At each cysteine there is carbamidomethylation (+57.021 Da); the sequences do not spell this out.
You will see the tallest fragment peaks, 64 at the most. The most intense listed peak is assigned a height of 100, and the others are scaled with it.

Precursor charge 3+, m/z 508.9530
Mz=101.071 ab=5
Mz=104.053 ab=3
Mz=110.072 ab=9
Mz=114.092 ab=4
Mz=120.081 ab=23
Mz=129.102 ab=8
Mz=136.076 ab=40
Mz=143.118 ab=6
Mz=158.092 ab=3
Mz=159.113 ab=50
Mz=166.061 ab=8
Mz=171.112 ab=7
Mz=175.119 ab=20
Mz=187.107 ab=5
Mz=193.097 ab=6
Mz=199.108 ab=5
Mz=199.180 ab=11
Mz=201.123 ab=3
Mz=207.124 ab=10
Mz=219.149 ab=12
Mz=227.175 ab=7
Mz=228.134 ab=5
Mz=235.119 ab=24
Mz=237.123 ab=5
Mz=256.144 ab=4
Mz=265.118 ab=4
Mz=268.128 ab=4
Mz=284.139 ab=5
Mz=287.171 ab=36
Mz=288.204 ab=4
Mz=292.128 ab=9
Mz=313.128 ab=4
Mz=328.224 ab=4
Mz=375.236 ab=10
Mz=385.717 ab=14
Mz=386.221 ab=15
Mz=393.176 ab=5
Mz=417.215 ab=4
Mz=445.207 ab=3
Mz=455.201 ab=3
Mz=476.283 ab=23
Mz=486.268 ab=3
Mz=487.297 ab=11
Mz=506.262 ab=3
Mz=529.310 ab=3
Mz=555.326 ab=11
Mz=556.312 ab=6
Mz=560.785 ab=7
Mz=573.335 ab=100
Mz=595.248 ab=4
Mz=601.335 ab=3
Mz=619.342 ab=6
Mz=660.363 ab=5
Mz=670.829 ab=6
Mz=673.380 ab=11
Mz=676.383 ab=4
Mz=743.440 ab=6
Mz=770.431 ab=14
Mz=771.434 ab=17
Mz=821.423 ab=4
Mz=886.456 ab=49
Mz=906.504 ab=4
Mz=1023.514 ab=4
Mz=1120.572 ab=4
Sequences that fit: {"ILTYQYGIPTSLR": "confident, 99%"}
PTMs: none
Calculated monoisotopic mass: 1523.8348 Da
Precursor error: +1.6 ppm
Cleavages seen: 9 of 12
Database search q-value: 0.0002
Source protein: Trehalase (Treh, Q9JLT2)
Measured neutral mass: 1523.837 Da
Order not shown by the fragments: Y4-Q5, G7-I8
Fragment ions: imm Q at 101.071; imm Y at 136.076; internal-GI-CO at 143.118; y1-NH3 at 158.092; internal-GI at 171.112; y1 at 175.119; internal-PT at 199.108; a2 at 199.180; internal-SL at 201.123; b2 at 227.175; internal-TY-CO at 237.123; internal-TY at 265.118; y5++ at 287.171; y2 at 288.204; internal-YQ at 292.128; b3 at 328.224; y3 at 375.236; internal-TYQ at 393.176; y4 at 476.283; internal-LTYQ at 506.262; y5-H2O at 555.326; y5-NH3 at 556.312; y5 at 573.335; b5-H2O at 601.335; b5 at 619.342; y7 at 743.440; b7-H2O at 821.423; y8 at 906.504
Probable second peptide in the scan: SVGYPHPEWIWR [z=3] - b2 at 187.107; y4 at 660.363; y6 at 886.456; y7 at 1023.514; y8 at 1120.572

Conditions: Sampled organism(s): Mus musculus. Recorded for this sample: genotype: wild type; material: intestine; extract: integral membrane fraction (carbonate-extracted); time: adult. For digestion, trypsin was used.